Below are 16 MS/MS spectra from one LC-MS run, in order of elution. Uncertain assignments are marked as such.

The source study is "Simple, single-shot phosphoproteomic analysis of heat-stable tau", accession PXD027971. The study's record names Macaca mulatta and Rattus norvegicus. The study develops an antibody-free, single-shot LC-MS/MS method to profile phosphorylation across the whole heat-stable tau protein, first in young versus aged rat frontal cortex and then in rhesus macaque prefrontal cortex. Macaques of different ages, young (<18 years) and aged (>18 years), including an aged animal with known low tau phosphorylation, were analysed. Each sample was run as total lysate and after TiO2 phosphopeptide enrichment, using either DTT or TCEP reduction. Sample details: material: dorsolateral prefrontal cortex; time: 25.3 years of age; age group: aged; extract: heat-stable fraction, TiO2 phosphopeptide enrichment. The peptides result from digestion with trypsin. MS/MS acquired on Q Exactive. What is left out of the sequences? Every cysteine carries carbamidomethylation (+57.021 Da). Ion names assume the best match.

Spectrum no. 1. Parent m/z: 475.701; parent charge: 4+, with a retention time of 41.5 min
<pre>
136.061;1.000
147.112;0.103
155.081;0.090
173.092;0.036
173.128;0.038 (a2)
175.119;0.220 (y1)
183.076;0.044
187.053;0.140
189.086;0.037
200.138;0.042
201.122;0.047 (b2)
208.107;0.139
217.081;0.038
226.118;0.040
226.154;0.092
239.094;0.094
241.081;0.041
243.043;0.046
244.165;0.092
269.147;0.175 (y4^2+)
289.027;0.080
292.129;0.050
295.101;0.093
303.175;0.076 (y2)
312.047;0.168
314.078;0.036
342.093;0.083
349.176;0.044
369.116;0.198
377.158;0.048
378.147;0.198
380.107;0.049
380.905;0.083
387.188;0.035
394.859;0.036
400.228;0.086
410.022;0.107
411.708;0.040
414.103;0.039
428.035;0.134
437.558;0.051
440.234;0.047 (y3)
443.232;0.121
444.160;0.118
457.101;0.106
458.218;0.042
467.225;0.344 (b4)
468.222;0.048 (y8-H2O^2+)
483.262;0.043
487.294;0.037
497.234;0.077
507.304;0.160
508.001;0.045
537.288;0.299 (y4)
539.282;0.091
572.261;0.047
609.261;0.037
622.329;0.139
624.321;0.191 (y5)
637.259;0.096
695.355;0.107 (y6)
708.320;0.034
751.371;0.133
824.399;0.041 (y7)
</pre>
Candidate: LSEHSS(+79.97)PEEEASPHQR - very likely; else LSEHS(+79.97)SPEEEASPHQR - long shot

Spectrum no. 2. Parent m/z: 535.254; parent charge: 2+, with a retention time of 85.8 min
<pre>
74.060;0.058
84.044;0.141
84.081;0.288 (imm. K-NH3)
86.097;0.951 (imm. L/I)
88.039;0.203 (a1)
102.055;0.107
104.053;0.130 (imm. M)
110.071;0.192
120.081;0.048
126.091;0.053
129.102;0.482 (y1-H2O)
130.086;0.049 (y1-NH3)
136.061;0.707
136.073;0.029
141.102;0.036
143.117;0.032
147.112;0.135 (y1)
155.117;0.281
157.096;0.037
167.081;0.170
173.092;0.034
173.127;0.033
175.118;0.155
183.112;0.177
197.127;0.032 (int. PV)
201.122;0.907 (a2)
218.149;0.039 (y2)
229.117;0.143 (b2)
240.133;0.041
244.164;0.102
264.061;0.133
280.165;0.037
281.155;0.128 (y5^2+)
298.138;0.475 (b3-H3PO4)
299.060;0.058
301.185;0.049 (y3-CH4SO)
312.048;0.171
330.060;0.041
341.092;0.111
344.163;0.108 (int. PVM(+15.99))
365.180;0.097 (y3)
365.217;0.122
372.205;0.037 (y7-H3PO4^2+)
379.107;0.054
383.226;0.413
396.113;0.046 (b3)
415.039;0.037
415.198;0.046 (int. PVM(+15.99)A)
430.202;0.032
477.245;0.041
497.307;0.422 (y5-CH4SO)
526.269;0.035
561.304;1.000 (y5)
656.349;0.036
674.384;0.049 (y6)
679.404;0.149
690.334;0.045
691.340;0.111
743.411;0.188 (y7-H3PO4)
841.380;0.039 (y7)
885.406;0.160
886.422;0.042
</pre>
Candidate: DLS(+79.97)LPVM(+15.99)AK - near certain

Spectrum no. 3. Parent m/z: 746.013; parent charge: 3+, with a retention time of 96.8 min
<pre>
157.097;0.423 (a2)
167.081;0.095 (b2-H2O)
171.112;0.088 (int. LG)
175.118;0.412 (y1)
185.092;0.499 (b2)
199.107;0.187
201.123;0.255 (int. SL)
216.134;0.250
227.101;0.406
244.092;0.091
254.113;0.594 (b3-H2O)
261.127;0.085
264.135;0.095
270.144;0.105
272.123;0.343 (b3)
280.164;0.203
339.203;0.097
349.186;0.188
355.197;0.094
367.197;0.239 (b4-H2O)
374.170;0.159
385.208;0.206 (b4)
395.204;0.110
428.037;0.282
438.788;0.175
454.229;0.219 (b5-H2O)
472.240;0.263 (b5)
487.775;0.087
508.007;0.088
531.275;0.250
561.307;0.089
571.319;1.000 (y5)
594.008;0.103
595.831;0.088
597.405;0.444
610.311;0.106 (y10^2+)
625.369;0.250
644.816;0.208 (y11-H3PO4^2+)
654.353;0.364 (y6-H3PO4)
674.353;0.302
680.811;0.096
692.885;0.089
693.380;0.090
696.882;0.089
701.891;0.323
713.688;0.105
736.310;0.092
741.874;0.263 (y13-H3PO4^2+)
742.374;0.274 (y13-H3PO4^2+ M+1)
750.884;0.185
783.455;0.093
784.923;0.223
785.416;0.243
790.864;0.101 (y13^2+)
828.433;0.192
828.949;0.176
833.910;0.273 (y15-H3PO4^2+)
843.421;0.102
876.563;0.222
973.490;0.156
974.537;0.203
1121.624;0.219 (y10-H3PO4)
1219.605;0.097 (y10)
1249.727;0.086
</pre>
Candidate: SPSLSPSPPS(+79.97)PIEKT(+79.97)PLGER - very likely; else SPSLSPS(+79.97)PPSPIEKT(+79.97)PLGER - long shot; else SPSLSPS(+79.97)PPSPLEKT(+79.97)PLGER - long shot

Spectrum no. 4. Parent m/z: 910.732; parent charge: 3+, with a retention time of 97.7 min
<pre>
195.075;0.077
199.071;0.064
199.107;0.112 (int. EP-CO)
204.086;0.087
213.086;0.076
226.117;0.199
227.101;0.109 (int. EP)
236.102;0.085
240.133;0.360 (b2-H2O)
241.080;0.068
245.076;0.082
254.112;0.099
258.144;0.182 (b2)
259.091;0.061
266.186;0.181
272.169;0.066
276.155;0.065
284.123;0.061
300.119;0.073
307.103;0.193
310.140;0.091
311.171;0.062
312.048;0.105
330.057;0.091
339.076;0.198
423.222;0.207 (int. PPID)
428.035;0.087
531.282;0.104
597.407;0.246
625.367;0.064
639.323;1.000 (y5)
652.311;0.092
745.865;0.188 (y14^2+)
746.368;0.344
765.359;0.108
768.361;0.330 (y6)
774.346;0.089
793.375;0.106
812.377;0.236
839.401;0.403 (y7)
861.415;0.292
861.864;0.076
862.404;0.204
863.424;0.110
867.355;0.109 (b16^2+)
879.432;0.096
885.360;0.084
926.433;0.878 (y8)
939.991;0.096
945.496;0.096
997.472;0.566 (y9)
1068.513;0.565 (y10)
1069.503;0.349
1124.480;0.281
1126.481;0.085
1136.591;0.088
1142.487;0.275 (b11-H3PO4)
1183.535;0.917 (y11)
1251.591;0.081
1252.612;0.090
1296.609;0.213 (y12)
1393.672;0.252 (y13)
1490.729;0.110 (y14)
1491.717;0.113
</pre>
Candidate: EKT(+79.97)AACHTSSSPPIDAASAEPYGFR - long shot; else EKTAACHTSSS(+79.97)PPIDAASAEPYGFR - long shot; else EKTAACHTS(+79.97)SSPPIDAASAEPYGFR - long shot; else EKTAACHTSS(+79.97)SPPIDAASAEPYGFR - long shot

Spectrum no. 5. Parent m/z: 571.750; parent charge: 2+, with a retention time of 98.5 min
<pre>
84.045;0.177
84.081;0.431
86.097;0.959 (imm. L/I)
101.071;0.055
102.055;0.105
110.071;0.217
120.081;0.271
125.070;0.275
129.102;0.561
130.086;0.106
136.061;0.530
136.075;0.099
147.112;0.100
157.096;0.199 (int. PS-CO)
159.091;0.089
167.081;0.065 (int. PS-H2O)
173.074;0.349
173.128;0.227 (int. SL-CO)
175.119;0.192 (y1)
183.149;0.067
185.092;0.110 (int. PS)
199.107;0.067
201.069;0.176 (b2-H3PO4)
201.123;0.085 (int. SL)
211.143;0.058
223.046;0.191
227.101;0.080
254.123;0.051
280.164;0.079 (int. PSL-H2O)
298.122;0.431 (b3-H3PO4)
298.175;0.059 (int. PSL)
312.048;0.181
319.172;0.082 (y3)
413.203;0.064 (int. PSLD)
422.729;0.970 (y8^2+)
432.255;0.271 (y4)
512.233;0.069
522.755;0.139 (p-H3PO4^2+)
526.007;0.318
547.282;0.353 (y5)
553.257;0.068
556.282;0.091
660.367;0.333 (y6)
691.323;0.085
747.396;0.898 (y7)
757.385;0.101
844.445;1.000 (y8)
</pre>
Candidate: S(+79.97)MPSLDLSGR - near certain

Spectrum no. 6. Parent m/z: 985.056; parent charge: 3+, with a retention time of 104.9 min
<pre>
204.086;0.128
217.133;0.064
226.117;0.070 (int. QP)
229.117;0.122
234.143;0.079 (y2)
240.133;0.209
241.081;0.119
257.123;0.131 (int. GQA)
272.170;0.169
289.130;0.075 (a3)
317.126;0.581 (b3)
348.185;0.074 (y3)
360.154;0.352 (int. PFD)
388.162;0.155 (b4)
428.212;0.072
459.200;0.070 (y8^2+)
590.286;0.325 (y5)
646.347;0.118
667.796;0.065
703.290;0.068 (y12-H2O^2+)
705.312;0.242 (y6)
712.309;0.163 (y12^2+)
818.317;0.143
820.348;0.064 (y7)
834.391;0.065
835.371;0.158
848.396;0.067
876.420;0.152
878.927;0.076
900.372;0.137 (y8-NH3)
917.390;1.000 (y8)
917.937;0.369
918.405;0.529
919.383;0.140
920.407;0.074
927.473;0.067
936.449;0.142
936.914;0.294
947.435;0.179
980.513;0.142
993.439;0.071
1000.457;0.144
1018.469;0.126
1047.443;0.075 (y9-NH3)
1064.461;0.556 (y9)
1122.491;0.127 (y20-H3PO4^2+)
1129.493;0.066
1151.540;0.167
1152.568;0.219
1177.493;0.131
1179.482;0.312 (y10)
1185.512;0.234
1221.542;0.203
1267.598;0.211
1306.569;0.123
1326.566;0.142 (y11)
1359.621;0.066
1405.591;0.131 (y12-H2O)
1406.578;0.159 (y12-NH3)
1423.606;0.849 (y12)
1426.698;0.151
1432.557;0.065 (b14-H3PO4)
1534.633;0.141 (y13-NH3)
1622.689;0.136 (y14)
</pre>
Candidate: MGQAGS(+79.97)TIS(+79.97)NSHAQPFDFPDDNQNSK - toss-up; else MGQAGS(+79.97)T(+79.97)ISNSHAQPFDFPDDNQNSK - long shot; else MGQAGS(+79.97)TISNS(+79.97)HAQPFDFPDDNQNSK - long shot; else MGQAGST(+79.97)IS(+79.97)NSHAQPFDFPDDNQNSK - long shot

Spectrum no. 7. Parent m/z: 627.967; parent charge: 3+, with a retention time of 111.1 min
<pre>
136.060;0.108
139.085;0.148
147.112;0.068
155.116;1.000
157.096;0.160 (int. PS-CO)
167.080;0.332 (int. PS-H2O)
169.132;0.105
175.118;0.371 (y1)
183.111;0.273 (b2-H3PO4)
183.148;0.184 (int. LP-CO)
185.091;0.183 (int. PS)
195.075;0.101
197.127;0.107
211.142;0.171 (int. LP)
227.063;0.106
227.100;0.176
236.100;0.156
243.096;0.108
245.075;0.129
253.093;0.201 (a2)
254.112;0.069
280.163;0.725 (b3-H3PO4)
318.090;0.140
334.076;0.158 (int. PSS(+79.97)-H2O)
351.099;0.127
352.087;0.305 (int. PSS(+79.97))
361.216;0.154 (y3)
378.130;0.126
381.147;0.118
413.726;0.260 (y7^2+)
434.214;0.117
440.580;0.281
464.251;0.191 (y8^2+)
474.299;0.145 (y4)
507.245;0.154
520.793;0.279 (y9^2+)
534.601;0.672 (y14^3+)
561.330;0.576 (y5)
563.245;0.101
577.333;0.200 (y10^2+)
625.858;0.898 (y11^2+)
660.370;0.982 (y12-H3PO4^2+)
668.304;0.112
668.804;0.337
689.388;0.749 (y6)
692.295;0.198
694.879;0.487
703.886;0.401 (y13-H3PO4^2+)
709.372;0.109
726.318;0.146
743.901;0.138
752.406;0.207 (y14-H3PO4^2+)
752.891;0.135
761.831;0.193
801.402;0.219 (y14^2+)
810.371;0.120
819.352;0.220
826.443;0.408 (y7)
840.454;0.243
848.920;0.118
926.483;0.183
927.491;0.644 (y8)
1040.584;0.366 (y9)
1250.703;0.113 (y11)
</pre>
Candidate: S(+79.97)LPSS(+79.97)PLLTHQSISVR - near certain

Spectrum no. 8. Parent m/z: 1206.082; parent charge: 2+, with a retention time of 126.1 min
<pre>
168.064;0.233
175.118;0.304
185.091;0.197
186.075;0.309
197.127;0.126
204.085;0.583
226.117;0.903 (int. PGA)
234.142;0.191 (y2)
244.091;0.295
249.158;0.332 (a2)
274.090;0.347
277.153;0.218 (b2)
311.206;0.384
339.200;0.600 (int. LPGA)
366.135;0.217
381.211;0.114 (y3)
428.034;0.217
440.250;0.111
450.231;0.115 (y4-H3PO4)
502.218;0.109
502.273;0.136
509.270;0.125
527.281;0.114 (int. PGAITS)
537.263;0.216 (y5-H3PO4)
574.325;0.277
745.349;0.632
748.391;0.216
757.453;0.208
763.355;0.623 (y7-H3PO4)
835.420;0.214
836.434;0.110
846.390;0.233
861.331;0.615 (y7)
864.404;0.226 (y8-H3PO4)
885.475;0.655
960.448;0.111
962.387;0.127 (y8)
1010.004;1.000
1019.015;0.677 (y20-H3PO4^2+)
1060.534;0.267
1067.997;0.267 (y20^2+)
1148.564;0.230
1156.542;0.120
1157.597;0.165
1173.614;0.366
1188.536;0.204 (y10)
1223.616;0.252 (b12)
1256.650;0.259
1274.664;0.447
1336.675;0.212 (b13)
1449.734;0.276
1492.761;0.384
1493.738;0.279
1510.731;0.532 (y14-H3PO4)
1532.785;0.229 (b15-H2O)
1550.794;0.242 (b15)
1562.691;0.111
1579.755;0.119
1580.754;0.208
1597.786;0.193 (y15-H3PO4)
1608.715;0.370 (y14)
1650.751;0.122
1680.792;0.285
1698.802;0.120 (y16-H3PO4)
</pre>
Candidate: YLPGAITSPGEHILTPESS(+79.97)FSK - likely; else YLPGAITSPGEHILTPES(+79.97)SFSK - long shot

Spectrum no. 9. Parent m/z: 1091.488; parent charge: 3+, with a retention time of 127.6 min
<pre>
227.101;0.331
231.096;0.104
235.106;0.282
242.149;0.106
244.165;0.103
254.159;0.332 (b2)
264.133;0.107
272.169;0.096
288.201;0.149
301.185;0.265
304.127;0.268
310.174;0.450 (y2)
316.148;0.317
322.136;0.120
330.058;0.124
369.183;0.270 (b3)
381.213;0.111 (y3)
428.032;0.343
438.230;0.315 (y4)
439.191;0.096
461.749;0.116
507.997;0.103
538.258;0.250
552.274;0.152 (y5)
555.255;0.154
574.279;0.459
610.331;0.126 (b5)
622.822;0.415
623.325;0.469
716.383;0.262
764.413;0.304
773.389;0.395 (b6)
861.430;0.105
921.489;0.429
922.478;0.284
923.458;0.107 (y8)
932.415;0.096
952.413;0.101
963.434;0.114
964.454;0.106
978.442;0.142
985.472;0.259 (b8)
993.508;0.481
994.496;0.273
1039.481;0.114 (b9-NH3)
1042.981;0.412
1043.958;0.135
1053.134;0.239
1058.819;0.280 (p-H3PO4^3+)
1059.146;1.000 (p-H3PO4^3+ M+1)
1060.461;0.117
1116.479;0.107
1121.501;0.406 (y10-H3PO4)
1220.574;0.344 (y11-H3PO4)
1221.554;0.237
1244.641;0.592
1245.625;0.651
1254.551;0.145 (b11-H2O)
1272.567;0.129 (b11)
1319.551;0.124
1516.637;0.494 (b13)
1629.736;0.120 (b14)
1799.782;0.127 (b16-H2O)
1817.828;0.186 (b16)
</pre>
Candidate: RPDIQYPDATDEDITSHVES(+79.97)EELNGAYK - very likely

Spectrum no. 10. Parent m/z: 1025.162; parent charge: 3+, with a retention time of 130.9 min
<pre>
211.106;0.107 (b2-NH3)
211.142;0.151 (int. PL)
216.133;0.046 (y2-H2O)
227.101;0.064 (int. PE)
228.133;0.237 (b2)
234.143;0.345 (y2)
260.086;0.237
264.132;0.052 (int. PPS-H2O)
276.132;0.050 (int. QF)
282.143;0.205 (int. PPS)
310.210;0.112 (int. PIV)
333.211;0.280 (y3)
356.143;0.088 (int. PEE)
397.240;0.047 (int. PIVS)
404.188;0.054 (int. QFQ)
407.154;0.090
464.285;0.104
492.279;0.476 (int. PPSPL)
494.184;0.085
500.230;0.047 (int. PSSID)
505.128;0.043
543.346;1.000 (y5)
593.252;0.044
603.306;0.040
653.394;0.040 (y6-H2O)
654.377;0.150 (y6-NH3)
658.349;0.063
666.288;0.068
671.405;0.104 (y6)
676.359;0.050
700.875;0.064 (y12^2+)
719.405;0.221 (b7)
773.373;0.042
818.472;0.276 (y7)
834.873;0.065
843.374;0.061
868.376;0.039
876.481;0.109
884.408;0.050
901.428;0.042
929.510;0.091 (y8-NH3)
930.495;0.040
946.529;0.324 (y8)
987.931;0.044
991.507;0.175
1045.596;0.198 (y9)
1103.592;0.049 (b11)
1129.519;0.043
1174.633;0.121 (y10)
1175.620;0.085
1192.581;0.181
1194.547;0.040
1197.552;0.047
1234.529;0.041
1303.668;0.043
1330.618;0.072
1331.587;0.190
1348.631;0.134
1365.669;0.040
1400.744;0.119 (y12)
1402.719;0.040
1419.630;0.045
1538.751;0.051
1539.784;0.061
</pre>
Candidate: VQPPSPLPSSIDSNSS(+79.97)PEEVQFQPIVSK - toss-up; else VQPPSPLPSSIDSNS(+79.97)SPEEVQFQPIVSK - long shot; else VQPPSPLPSSIDS(+79.97)NSSPEEVQFQPIVSK - long shot; else VQPPSPLPSS(+79.97)IDSNSSPEEVQFQPIVSK - long shot

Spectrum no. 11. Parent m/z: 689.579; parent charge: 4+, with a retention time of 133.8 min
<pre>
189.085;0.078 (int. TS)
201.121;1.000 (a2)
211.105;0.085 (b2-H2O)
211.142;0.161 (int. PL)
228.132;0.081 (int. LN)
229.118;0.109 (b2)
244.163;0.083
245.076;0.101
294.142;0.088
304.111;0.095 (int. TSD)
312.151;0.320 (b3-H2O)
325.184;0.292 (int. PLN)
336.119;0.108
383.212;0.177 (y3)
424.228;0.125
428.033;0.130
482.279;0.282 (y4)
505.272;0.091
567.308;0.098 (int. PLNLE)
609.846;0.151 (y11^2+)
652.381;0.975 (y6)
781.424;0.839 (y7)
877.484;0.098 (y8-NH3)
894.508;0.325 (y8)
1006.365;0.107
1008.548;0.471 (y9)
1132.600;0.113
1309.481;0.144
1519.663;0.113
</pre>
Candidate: EVTSDPSRT(+79.97)PEEEPLNLEGLVAHR - toss-up; else EVTSDPS(+79.97)RTPEEEPLNLEGLVAHR - long shot; else EVTS(+79.97)DPSRTPEEEPLNLEGLVAHR - long shot; else EVT(+79.97)SDPSRTPEEEPLNLEGLVAHR - long shot

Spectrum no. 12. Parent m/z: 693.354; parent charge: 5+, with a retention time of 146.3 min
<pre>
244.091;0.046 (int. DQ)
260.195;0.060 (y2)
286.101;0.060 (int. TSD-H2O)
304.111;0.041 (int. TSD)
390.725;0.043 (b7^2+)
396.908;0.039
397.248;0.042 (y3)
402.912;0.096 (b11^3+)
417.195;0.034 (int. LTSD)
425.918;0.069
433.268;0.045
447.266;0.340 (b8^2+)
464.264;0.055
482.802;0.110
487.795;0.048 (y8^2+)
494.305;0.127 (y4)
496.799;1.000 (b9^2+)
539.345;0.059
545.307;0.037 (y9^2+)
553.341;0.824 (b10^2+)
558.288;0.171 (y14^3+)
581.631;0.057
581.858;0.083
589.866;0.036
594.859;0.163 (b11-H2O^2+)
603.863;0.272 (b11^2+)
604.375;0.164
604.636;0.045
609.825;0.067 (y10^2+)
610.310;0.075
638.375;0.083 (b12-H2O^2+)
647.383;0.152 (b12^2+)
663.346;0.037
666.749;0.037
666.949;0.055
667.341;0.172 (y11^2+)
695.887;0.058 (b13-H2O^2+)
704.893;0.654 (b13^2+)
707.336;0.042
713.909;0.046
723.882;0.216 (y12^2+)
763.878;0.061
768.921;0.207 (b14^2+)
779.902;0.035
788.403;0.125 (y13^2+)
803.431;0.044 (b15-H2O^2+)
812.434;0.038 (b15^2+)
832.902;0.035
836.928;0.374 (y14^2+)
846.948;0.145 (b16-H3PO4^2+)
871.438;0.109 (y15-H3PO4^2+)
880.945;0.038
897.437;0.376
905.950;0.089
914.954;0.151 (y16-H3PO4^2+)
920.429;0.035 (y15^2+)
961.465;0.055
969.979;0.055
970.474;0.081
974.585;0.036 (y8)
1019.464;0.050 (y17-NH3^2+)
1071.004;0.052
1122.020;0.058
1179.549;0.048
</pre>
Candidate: RRPTPATLVLTSDQSS(+79.97)PEIDEDRIPNPHLK - near certain

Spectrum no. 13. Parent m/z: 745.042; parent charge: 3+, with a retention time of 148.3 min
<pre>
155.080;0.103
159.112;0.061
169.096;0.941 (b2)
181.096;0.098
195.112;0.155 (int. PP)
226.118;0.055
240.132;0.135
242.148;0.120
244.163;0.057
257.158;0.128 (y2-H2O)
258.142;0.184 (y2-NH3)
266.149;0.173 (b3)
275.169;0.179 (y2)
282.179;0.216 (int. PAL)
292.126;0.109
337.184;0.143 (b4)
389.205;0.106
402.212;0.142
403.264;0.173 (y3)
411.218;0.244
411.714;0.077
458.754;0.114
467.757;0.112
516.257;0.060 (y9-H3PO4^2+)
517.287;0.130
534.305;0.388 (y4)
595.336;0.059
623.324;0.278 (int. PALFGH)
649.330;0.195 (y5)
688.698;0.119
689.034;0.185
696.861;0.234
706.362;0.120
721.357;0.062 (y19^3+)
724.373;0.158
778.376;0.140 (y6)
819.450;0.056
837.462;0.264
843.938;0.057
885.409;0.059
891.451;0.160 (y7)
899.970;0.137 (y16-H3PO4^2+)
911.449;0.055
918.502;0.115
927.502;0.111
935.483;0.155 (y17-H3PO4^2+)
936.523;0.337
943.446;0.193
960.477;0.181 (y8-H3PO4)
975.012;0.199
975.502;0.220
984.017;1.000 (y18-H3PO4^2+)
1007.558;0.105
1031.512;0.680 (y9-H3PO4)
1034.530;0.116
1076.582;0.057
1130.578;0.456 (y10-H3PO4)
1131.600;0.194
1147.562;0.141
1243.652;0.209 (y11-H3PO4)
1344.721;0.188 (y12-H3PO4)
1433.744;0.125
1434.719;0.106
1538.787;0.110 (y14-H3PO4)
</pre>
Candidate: APPALFGHTLVAS(+79.97)LEDMKQK - near certain

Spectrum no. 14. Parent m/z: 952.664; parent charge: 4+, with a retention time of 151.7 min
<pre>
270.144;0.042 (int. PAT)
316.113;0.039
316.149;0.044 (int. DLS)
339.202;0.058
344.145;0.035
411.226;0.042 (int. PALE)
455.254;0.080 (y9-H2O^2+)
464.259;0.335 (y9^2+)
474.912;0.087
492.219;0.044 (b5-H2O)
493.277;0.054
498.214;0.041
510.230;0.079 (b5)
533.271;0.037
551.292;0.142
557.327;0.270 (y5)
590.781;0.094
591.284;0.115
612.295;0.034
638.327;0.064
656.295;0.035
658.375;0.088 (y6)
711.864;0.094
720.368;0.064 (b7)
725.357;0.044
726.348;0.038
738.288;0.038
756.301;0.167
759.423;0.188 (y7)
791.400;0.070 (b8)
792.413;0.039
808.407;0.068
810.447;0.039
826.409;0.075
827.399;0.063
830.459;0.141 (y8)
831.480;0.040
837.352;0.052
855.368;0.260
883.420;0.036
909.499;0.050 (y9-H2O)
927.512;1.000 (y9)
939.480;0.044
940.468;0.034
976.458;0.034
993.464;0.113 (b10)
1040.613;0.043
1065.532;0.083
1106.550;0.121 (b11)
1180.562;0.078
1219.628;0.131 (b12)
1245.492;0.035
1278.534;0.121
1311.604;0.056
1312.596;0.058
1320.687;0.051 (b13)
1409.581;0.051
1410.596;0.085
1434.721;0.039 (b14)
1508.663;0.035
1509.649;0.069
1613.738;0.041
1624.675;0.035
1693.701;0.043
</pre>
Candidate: GHDLSPLASDILTNTS(+79.97)GS(+79.97)M(+15.99)DEGDDYLPATTPALEK - long shot; else GHDLSPLASDILTNT(+79.97)S(+79.97)GSM(+15.99)DEGDDYLPATTPALEK - long shot; else GHDLSPLASDILTNT(+79.97)SGS(+79.97)M(+15.99)DEGDDYLPATTPALEK - long shot; else GHDLSPLASDILTNTS(+79.97)GSM(+15.99)DEGDDY(+79.97)LPATTPALEK - long shot

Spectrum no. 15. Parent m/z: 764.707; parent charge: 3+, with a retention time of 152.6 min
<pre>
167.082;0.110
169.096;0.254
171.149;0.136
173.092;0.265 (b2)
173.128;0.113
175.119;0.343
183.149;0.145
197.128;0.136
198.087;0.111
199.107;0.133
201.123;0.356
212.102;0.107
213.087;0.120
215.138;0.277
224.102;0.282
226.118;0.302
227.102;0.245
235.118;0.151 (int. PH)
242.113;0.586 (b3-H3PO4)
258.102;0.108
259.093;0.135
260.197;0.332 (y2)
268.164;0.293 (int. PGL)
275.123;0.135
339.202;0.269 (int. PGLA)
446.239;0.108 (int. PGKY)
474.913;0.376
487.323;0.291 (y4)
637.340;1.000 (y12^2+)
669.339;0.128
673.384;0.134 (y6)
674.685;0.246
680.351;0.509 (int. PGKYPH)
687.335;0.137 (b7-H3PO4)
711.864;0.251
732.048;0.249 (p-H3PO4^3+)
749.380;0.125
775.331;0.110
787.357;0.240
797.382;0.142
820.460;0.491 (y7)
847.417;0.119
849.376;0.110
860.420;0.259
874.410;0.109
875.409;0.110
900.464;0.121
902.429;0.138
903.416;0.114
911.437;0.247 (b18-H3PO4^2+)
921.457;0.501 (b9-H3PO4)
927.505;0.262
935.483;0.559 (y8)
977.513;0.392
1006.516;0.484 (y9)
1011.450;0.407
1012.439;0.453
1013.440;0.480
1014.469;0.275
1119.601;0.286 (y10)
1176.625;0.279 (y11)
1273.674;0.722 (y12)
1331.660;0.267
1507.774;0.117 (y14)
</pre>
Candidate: TAS(+79.97)PGKYPHPGLADFADNLIK - near certain

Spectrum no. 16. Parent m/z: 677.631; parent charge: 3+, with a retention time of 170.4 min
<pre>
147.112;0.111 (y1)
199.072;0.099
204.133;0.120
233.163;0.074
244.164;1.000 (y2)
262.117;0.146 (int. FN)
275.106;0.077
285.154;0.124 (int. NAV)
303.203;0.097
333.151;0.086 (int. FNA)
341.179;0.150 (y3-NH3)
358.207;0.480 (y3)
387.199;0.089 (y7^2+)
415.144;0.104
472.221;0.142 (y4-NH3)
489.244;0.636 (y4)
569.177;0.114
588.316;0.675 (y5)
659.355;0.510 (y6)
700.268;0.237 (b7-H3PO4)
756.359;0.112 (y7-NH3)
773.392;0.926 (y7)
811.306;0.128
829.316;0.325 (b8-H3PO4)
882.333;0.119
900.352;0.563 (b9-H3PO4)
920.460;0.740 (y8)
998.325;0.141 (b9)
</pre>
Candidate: GDS(+79.97)ETDLEALFNAVMNPK - toss-up; else GDSET(+79.97)DLEALFNAVMNPK - long shot